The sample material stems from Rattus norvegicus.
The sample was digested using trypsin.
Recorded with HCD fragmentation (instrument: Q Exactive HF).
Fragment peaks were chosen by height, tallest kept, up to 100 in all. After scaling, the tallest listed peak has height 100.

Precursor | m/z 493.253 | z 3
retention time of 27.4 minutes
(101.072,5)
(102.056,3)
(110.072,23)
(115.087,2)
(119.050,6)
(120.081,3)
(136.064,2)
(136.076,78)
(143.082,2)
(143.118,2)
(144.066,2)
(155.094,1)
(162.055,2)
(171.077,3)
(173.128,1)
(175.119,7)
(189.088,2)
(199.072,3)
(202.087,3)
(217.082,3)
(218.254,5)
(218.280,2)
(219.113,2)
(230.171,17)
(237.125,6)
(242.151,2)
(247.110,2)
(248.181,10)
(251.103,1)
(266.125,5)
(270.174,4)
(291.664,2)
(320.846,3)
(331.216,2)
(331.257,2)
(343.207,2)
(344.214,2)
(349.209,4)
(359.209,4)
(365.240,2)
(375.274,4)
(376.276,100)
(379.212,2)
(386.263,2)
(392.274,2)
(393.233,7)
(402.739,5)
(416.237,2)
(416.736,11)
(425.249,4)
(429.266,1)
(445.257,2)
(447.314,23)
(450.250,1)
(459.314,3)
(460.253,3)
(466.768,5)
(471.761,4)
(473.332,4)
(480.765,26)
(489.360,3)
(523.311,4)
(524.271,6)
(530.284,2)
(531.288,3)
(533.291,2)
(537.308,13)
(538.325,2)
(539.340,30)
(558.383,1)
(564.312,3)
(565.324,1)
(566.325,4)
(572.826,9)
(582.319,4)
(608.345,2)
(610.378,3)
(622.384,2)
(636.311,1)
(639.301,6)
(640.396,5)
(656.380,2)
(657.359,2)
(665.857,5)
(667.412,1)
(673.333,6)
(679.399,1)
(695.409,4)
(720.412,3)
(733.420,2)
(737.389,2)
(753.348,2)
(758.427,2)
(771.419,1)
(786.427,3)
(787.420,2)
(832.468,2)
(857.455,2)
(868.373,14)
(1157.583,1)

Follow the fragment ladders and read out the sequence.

The neutral mass is 1476.737 Da for the 3+ precursor at m/z 493.253.

Start at 19.018 (water plus a proton) and follow the y series from the C-terminus:
y1 376.276: +357.258 = K(+229.16)
y2 447.314: +71.038 = A
y3 610.378: +163.064 = Y
Delta mass, final y ion to intact peptide (MH+): 867.37 = an unassigned stretch

Beginning at a proton (1.007), read the b ions from the N-terminus:
b1 393.233: +392.226 = Y with the terminal +229.16
b2 524.271: +131.038 = M
b3 639.301: +115.030 = D
b4 753.348: +114.047 = N
b5 868.373: +115.025 = D
Last b ion to whole peptide (MH+, less water): 591.36 = an unassigned stretch

The sequence assigned to this spectrum is (+229.16)-YMDNDYAK(+229.16), and its computed mass is 1476.732 Da.

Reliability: high, 99%
Interpreted peaks: 136.076 is Y immonium, 230.171 is tag ion, 365.240 is a1+, 376.276 is y1+, 393.233 is b1+, 447.314 is y2+, 524.271 is b2+, 610.378 is y3+, 639.301 is b3+, 753.348 is b4+, 868.373 is b5+